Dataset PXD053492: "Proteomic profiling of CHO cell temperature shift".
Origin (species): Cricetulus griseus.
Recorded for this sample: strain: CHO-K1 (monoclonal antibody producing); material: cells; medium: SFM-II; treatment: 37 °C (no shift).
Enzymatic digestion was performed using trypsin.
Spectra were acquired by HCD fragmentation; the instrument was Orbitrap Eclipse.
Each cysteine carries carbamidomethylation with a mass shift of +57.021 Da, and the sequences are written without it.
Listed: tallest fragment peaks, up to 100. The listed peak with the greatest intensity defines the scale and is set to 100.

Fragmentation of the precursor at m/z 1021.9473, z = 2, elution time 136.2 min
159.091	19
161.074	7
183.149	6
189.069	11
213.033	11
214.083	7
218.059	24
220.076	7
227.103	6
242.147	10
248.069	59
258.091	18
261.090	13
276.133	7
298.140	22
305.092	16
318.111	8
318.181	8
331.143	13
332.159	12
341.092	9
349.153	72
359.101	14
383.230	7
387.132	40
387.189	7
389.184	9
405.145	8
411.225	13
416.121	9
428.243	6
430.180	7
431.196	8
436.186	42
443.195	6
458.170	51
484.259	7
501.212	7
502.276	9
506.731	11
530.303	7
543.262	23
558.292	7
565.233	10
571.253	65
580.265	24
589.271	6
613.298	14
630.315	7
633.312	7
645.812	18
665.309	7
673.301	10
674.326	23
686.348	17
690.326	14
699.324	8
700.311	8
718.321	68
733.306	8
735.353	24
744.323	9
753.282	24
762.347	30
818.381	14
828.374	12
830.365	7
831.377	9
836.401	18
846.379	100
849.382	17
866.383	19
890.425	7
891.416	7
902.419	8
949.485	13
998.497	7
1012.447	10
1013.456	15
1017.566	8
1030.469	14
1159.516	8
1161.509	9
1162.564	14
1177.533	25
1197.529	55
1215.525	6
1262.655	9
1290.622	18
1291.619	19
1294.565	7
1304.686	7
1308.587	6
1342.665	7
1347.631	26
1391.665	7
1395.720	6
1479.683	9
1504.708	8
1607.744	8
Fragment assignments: internal-GM-28 at 161.074; internal-GM at 189.069; internal-CG at 218.059; internal-SC-28 at 220.076; internal-PE at 227.103; internal-SC at 248.069; b2 at 258.091; internal-ME at 261.090; internal-FQ at 276.133; internal-PEA at 298.140; internal-SCG at 305.092; internal-GME at 318.111; internal-FLG at 318.181; y3-18 at 331.143; internal-PSF at 332.159; y3 at 349.153; b3 at 387.132; internal-GMES at 405.145; internal-PEAL at 411.225; internal-LGME at 431.196; y4 at 436.186; b4 at 458.170; a5 at 543.262; internal-PEALF at 558.292; y5 at 565.233; b5 at 571.253; internal-PEALFQ at 686.348; a6 at 690.326; b6-18 at 700.311; b6 at 718.321; y7 at 753.282; a7 at 818.381; b7-18 at 828.374; b7 at 846.379; y8 at 866.383; b9-18 at 1012.447; y9 at 1013.456; b9 at 1030.469; b10-18 at 1159.516; b10 at 1177.533; y11 at 1197.529; b11 at 1290.622; b11 isotope at 1291.619; b12 at 1347.631; b14 at 1607.744
Proposed peptide: CPEALFQPSFLGMESCGI
Confidence: 99%
Competing matches: n/a
Modifications: only the fixed ones; Formula: C89H135N21O28S3; Monoisotopic mass: 2041.8948 Da; Intensity explained: 65%; Bond coverage: 13 of 17; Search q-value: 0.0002; Cleavage: one end was not made by the enzyme; Residues whose order the peaks leave open: C1-P2, P8-S9, C16-I18